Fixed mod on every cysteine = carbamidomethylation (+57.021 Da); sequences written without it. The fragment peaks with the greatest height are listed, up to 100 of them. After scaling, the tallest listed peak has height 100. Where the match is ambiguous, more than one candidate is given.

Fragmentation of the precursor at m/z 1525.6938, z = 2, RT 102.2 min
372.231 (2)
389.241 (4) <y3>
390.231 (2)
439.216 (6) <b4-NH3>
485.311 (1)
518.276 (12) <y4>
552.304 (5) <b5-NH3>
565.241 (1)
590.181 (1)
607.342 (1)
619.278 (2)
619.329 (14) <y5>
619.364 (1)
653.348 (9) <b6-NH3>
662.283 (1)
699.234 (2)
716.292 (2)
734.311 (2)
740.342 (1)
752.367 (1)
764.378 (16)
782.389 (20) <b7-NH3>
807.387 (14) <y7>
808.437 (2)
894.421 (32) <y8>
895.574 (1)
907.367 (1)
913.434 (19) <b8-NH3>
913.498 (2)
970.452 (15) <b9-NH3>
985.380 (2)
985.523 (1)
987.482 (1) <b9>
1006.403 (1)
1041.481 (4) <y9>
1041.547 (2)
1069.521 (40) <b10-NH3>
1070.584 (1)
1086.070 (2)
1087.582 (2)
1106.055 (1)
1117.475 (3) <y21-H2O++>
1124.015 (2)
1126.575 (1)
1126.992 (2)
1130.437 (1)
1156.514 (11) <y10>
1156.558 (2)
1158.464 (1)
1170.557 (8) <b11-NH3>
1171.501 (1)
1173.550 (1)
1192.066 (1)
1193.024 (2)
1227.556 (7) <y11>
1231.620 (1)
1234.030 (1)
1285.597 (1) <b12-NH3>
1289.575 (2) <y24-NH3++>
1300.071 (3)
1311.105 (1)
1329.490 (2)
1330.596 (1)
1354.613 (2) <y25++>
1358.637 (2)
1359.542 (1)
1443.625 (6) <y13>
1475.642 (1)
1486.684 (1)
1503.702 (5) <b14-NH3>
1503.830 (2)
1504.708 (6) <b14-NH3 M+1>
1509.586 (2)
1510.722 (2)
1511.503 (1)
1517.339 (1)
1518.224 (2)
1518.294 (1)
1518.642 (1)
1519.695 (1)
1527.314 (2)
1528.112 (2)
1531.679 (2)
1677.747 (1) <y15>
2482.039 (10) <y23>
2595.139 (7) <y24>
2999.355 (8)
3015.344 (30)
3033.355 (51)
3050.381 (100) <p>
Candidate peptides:
1. LNDILTEMGVTDAFSDTADFSGMTEELK [95%]
2. NLDILTEMGVTDAFSDTADFSGMTEELK [5%]
Two adjacent residues could be the other way round.
Theoretical neutral mass: 3049.3784 Da; Matched intensity: 65%; Bonds covered: 14 of 27

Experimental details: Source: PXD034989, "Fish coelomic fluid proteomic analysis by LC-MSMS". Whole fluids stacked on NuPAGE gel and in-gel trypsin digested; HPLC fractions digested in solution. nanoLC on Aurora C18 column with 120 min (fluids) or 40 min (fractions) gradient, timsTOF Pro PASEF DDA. Proteolysis was carried out with trypsin. The mass spectrometer used for acquisition was timsTOF Pro.